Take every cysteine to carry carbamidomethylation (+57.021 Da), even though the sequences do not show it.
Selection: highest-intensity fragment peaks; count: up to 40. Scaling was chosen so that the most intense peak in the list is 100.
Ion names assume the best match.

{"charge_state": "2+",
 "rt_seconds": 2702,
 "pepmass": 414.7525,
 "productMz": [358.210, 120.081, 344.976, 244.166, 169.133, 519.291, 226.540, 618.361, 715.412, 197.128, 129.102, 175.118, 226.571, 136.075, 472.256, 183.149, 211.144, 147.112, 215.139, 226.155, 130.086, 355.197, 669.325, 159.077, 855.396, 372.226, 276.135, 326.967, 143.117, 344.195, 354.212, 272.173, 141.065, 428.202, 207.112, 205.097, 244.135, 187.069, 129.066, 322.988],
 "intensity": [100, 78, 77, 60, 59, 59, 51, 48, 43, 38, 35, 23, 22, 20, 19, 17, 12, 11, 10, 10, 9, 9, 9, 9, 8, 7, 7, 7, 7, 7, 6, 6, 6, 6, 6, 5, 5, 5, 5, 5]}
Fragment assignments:
147.112  y1
244.166  y2
372.226  y3
519.291  y4
618.361  y5
715.412  y6
358.210  y6++
211.144  b2
129.102  y1-H2O
130.086  y1-NH3
226.155  y2-H2O
354.212  y3-H2O
355.197  y3-NH3
183.149  a2
169.133  int PV-CO
197.128  int PV
276.135  int FQ
344.195  int PVF
472.256  int PVFQ
120.081  imm(F)
Top candidate: IPVFQPK, probability 0.80 or LPVFQPK, probability 0.20

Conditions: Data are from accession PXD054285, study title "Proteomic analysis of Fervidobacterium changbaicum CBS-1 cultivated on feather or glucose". The sample material stems from Fervidobacterium changbaicum. Recorded for this sample: strain: CBS-1; genome: CP026721. enzyme=trypsin. Instrument used: Orbitrap Exploris 480.